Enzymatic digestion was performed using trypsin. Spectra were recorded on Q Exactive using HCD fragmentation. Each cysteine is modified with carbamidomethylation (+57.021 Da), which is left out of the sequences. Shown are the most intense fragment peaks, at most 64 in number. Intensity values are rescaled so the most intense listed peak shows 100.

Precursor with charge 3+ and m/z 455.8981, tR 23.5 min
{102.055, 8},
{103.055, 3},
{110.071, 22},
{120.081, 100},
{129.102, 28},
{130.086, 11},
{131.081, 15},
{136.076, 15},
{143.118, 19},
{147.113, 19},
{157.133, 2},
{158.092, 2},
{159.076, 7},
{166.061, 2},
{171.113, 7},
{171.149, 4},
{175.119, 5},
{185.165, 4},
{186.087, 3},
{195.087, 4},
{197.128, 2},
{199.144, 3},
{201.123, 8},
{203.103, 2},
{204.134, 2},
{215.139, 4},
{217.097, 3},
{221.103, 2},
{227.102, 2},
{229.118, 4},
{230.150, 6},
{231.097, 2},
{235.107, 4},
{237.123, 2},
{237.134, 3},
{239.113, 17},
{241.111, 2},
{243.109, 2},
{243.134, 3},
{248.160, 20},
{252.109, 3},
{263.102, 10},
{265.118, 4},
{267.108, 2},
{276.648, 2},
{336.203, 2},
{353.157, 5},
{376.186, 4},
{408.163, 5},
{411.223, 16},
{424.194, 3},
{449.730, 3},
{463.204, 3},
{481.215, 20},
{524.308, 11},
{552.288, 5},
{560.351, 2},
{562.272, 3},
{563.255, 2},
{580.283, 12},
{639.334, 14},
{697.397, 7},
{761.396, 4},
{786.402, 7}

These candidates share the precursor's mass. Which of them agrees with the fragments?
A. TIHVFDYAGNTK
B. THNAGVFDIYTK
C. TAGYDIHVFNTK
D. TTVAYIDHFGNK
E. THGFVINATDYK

Choose B, THNAGVFDIYTK. Ion types: b and y; matched: 3 for A, 12 for B, 2 for C, 3 for D and 2 for E.

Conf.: near certain, 99%
Matched peaks: [(120.081, "Imm-F"), (129.102, "y1-H2O"), (110.071, "Imm-H"), (481.215, "b5"), (248.160, "y2"), (147.113, "y1"), (239.113, "b2"), (411.223, "y3"), (136.076, "Imm-Y"), (639.334, "y5"), (580.283, "b6"), (130.086, "y1-NH3"), (524.308, "y4"), (263.102, "internal FD"), (201.123, "internal DI-CO"), (786.402, "y6"), (230.150, "y2-H2O"), (353.157, "b3"), (552.288, "a6"), (229.118, "internal DI"), (235.107, "internal FD-CO"), (265.118, "internal YT"), (376.186, "internal FDI"), (463.204, "b5-H2O"), (562.272, "b6-H2O"), (424.194, "b4"), (252.109, "internal HN"), (186.087, "internal NA"), (241.111, "b5^2+"), (237.123, "internal YT-CO"), (158.092, "internal NA-CO"), (563.255, "b6-NH3"), (221.103, "b2-H2O"), (243.109, "internal NAG")]